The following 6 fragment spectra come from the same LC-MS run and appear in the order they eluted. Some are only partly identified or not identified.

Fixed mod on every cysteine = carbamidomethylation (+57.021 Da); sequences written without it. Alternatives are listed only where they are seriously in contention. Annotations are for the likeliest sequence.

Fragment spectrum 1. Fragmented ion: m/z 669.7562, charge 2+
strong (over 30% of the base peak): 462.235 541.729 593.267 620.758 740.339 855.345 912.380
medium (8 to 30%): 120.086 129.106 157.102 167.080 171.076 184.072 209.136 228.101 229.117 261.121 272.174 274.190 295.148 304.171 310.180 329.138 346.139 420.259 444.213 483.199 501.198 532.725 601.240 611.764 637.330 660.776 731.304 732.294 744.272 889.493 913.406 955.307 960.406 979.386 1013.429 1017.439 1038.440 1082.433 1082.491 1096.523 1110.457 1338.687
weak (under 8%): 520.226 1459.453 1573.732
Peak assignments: y8+ at 912.38, y6+ at 740.34, parent-H3PO4++ at 620.76, y5+ at 593.27, y10-H3PO4++ at 541.73, y9+ at 1013.43, b6-H3PO4+ at 501.20, y4-H2O+ at 444.21
Proposed sequence: SAS[+79.9663]TGDFMSAER
Confidence: 0.90
Alternative assignments: S[+79.9663]ASTGDFMSAER (prob. 0.10)
Measured neutral mass: 1337.498 Da

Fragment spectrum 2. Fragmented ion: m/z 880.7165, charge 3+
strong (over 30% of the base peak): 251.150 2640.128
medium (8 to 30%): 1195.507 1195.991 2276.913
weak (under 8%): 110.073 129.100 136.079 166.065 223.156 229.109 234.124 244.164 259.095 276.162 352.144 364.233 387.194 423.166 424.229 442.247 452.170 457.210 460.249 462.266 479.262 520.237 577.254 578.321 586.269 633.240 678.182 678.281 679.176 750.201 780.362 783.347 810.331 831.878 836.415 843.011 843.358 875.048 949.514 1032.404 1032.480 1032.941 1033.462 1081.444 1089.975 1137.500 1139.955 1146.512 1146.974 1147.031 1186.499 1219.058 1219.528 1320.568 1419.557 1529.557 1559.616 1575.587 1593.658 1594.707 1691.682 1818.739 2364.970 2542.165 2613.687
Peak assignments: parent+ at 2640.13, b2+ at 251.15, y21++ at 1195.51, y20+ at 2276.91, b3+ at 364.23, y21-H3PO4++ at 1146.51, a2+ at 223.16, imm(H) at 110.07, y20-H3PO4++ at 1089.98, b7+ at 836.42, b4+ at 479.26, y19++ at 1081.44, parent-NH3+++ at 875.05, b8+ at 949.51, y15-H3PO4+ at 1593.66, b5+ at 578.32, y21-H2O++ at 1186.50, y3-H2O+ at 387.19, y5+ at 577.25, y6+ at 678.28, b21+ at 2364.97, parent++ at 1320.57
Proposed sequence: LHIDVEEISSTGEDRS[+79.9663]NTGDEEK
Confidence: 0.25
Alternative assignments: LHIDVEEISS[+79.9663]TGEDRSNTGDEEK (prob. 0.20); LHIDVEEIS[+79.9663]STGEDRSNTGDEEK (prob. 0.20); LHIDVEEISSTGEDRSNT[+79.9663]GDEEK (prob. 0.15)
Measured neutral mass: 2639.128 Da

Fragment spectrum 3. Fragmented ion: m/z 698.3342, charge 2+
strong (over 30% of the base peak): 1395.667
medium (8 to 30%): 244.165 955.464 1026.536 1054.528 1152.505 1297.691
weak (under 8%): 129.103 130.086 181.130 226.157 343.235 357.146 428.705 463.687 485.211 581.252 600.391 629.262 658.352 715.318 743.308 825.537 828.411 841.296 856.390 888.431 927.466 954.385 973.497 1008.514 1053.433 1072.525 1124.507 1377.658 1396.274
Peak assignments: parent+ at 1395.67, b10-H3PO4+ at 1054.53, y2+ at 244.17, b10+ at 1152.51, b9-H3PO4+ at 955.46, b9+ at 1053.43, y2-H2O+ at 226.16, b8-H3PO4+ at 856.39, b7-H3PO4+ at 743.31, y3+ at 343.24, b8+ at 954.39, y1-H2O+ at 129.10, b6-H3PO4+ at 629.26, b7+ at 841.30, b8-H3PO4++ at 428.71, y1-NH3+ at 130.09, y7+ at 825.54, a10+ at 1124.51
Proposed sequence: S[+79.9663]SNSDRNLVVPK
Confidence: 0.40
Alternative assignments: SS[+79.9663]NSDRNLVVPK (prob. 0.35); SSNS[+79.9663]DRNLVVPK (prob. 0.25)
Measured neutral mass: 1394.654 Da

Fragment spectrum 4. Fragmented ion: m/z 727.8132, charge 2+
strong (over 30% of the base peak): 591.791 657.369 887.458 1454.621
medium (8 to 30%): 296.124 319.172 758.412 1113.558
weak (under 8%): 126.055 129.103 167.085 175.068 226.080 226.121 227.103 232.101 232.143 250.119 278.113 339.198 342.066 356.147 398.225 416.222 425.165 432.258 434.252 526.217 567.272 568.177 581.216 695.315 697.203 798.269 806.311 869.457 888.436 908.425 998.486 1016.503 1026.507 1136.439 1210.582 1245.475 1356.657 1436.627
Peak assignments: parent+ at 1454.62, y6+ at 657.37, y8+ at 887.46, y11-H3PO4++ at 591.79, y7+ at 758.41, y10+ at 1113.56, y3+ at 319.17, y9+ at 1016.50, b6+ at 697.20, y8-H2O+ at 869.46, internal-PEE at 356.15, y4+ at 432.26, y9-H2O+ at 998.49, internal-PE at 227.10, b2+ at 175.07, b10+ at 1136.44, b7+ at 798.27, y2+ at 232.14, b3+ at 342.07
Proposed sequence: SSS[+79.9663]PEETPQLSGR
Confidence: 0.98
Measured neutral mass: 1453.612 Da

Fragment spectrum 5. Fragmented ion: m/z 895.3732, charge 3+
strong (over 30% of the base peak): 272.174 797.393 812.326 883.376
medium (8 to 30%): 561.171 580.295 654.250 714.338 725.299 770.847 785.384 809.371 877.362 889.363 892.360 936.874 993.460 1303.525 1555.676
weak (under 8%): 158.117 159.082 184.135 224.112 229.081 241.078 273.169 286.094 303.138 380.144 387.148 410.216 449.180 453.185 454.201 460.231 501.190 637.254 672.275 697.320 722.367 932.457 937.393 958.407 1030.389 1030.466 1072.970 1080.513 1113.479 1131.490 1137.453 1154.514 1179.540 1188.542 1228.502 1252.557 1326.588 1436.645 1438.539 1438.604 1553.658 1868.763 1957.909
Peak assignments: y8+ at 883.38, y2+ at 272.17, y7+ at 812.33, y6+ at 725.30, b19++ at 936.87, parent-H2O+++ at 889.36, y5+ at 654.25, b18-H2O++ at 892.36, y8-H3PO4+ at 785.38, b10+ at 993.46, y12+ at 1303.53, y9-H3PO4+ at 932.46, y10+ at 1131.49, y24-H3PO4++ at 1179.54, y3+ at 453.19, y10-H2O+ at 1113.48, y24++ at 1228.50, b15+ at 1438.60
Proposed sequence: NNGQSVNHAASGDEGDTFASANST[+79.9663]PR
Confidence: 0.85
Measured neutral mass: 2683.098 Da

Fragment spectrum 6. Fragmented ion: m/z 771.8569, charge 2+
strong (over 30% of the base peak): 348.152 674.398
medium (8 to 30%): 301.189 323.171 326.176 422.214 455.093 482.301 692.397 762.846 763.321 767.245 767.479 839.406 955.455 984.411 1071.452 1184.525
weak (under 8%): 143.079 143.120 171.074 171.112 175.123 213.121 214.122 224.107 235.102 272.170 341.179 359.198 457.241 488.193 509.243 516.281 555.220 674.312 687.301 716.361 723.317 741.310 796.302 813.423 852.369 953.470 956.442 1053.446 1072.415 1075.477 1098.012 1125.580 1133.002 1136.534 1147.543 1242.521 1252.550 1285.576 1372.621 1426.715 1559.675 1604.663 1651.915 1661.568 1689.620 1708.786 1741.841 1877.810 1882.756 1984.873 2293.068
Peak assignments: y10+ at 1071.45, y9+ at 984.41, y11+ at 1184.53, y3+ at 301.19, parent-H2O++ at 762.85, y7-H2O+ at 723.32, y7+ at 741.31, b4+ at 359.20, b4-H2O+ at 341.18, y5+ at 555.22, y5-H3PO4+ at 457.24, y8-NH3+ at 852.37, y10-H2O+ at 1053.45, a2+ at 143.12, b2+ at 171.11, b12+ at 1242.52, y12+ at 1285.58, y13+ at 1372.62
Proposed sequence: GLSTLSDQSVSS[+79.9663]PGK
Confidence: 0.80
Alternative assignments: GLSTLSDQSVS[+79.9663]SPGK (prob. 0.20)
Measured neutral mass: 1541.699 Da

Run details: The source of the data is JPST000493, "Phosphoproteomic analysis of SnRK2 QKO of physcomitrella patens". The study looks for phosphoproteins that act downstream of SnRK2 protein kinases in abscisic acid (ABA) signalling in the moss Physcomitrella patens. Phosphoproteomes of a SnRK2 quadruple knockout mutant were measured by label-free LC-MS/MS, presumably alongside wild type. Conditions of this sample: organism: Physcomitrella patens. The protease used was trypsin. The spectra were recorded on TripleTOF 5600.